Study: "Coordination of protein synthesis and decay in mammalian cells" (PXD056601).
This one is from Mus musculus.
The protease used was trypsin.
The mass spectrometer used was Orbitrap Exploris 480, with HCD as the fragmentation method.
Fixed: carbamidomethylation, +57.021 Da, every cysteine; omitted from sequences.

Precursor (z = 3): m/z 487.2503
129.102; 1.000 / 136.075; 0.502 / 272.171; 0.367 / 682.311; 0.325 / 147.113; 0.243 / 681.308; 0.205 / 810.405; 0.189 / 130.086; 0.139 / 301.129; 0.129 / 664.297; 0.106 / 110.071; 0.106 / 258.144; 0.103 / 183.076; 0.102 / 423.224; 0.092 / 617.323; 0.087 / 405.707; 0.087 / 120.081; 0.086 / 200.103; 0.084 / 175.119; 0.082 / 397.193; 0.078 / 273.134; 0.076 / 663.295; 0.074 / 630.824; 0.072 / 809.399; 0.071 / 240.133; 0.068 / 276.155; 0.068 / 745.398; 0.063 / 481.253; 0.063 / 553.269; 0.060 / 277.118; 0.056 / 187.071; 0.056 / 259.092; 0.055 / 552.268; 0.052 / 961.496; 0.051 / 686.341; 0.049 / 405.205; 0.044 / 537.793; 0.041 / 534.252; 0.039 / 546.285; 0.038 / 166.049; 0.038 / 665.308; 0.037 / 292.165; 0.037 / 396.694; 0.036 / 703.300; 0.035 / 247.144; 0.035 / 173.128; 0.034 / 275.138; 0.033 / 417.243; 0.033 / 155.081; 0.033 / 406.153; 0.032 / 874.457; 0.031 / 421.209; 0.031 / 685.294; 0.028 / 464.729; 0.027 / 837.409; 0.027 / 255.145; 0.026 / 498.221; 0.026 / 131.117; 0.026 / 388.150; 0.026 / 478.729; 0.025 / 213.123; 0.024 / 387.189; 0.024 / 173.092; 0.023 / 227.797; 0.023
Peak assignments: {"y_1-H2O": 129.102, "y_1-NH3": 130.086, "y_1": 147.113, "b_2-NH3": 183.076, "b_2": 200.103, "y_2-NH3": 258.144, "y_4": 417.243, "y_9++": 481.253, "y_10++": 537.793, "y_5": 546.285, "y_6": 617.323, "y_12++": 630.824, "y_13-NH3++": 686.341, "y_8": 874.457, "y_9": 961.496}
Assignment: AQGELSEKAEAAQK
Estimated confidence: 99%
Explained intensity: 36% | Cleavages seen: 8 of 13 | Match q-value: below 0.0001 | From protein: Early endosome antigen 1 (Eea1, Q8BL66) | Precursor neutral mass: 1458.729 Da | Stretches of unproven order: A1-Q2, G3-E4, E7-K8, A11-Q13